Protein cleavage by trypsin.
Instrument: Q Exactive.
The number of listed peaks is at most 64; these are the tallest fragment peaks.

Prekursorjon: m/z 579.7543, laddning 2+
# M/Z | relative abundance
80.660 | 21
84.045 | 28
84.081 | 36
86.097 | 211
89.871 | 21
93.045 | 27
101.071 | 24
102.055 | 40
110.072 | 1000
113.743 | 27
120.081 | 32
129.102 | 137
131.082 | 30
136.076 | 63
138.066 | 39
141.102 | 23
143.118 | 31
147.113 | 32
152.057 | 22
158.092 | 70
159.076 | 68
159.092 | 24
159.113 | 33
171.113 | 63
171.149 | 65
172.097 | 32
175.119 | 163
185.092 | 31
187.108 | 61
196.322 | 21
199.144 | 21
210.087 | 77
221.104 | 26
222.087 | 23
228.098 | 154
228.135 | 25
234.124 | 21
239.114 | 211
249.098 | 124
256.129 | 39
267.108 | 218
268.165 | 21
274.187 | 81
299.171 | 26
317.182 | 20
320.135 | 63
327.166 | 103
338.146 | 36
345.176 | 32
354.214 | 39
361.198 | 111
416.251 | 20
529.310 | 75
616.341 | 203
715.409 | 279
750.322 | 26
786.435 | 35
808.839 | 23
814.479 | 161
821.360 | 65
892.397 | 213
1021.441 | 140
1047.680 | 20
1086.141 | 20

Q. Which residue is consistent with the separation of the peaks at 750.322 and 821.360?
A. The difference is 71.038, which corresponds to alanine (A), residue mass 71.037.

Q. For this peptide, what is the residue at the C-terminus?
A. Arginine, symbol R.

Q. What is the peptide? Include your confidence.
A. {"HEAAMEEWR": "secure, 99%"}

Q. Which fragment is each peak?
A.
Imm-E-H2O 84.045
Imm-E 102.055
Imm-H 110.072
y1-NH3 158.092
Imm-W 159.092
y1 175.119
a2 239.114
b2-H2O 249.098
b2 267.108
b3-H2O 320.135
b3 338.146
y2 361.198
y5 750.322
y6 821.360
y7 892.397
y8 1021.441
Further peaks fit a co-eluting peptide: ASSVVVSGTPVR [z=2] - b2 159.076, y2 274.187, b4 345.176, y5 529.310, y6 616.341, y7 715.409, y8 814.479